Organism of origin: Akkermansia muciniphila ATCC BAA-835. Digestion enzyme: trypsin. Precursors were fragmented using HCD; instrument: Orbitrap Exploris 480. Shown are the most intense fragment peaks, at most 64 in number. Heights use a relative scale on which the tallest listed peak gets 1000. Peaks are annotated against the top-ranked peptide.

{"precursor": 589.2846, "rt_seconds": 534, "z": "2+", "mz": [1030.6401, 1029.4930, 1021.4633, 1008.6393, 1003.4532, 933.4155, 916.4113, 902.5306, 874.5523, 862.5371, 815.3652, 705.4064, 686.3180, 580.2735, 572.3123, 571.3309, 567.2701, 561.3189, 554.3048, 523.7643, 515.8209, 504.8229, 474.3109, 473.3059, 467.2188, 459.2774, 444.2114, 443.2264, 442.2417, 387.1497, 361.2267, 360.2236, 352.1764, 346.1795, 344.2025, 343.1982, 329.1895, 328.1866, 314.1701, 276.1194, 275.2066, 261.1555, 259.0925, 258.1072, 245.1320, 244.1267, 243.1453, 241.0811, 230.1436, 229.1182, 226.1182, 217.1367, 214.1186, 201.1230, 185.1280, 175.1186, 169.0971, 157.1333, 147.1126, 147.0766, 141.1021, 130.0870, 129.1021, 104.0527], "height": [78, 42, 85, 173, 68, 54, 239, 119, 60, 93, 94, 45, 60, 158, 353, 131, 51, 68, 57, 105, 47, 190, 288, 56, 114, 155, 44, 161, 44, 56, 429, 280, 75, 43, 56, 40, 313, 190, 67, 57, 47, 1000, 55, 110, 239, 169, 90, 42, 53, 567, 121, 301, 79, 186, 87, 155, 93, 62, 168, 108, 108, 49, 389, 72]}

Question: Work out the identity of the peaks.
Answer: 175.1186 -> y1 +R, 459.2774 -> y3 +QR, 352.1764 -> y5²⁺ +ED, 467.2188 -> y7²⁺ +TE, 523.7643 -> y8²⁺ +L, 245.1320 -> b2 +ML, 346.1795 -> b3 +T, 1003.4532 -> b8, 686.3180 -> y5-NH3, 815.3652 -> y6-NH3, 916.4113 -> y7-NH3, 1029.4930 -> y8-NH3, 217.1367 -> a2, 580.2735 -> precursor-H2O²⁺, 104.0527 -> M immonium

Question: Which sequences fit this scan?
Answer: MLTEEDQRR
Chance of being right: 99%
Other candidates: nothing close